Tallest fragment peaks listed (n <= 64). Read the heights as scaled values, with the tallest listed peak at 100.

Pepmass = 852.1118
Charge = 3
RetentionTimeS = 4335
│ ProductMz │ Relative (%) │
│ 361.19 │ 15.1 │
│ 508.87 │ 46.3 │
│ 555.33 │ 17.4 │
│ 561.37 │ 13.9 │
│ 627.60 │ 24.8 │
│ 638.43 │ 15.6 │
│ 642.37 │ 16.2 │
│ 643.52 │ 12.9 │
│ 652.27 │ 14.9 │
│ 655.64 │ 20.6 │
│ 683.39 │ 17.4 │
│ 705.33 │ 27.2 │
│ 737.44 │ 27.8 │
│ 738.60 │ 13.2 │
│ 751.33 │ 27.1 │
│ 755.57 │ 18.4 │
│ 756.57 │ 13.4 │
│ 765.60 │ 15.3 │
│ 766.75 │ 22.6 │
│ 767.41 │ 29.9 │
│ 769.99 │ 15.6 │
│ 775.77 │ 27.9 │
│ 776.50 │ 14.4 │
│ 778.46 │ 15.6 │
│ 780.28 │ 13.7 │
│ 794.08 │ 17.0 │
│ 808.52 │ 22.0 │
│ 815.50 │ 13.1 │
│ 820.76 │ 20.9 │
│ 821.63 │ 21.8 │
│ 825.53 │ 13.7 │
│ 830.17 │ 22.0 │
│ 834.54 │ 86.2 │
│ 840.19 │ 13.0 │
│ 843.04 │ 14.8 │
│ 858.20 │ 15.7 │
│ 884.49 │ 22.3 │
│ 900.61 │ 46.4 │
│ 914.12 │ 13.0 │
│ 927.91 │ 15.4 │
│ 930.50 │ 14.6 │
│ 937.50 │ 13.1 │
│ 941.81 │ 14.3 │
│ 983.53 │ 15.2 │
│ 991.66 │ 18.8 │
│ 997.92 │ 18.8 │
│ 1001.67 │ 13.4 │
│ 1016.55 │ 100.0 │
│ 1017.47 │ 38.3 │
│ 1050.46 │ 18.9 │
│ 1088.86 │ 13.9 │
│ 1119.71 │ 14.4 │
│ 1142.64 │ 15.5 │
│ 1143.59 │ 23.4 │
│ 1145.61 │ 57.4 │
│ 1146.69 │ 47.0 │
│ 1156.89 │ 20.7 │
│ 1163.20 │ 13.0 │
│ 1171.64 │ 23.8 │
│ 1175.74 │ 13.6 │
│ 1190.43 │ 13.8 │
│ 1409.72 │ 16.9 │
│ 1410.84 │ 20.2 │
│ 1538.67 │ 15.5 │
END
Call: VLDGAVTVLDAQAGVEPQTETVWR (prob. 90%)
Error: +2.4 ppm
Explained intensity: 46%
Bond coverage: 11 of 23
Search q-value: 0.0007
Neutral mass: 2553.314 Da
Order not fixed by the main ion series: V1-L2, D3-A5, T7-V8, L9-D10, Q12-A13, G14-V15, P17-E20, T21-V22, W23-R24
Ion assignments: y2 (361.19); y4 (561.37); y8 (1016.55); y8 2+ (508.87); y9 (1145.61); y13 2+ (751.33); y16 2+ (900.61); y19 2+ (1050.46); y22 2+ (1171.64); b6 (555.33); b8 (755.57); b10 (983.53); b13 2+ (627.60); b15 (1409.72); b15 2+ (705.33); b16 (1538.67); b16 2+ (769.99); b20 2+ (997.92); b7-H2O (638.43); b8-H2O (737.44); b8-H2O isotope (738.60); y8 isotope (1017.47); y9 isotope (1146.69)

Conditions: Digested with trypsin. MS2 spectra: CID, acquired on LTQ Orbitrap Velos. Fragment masses are of low resolution, good to about 0.5 m/z.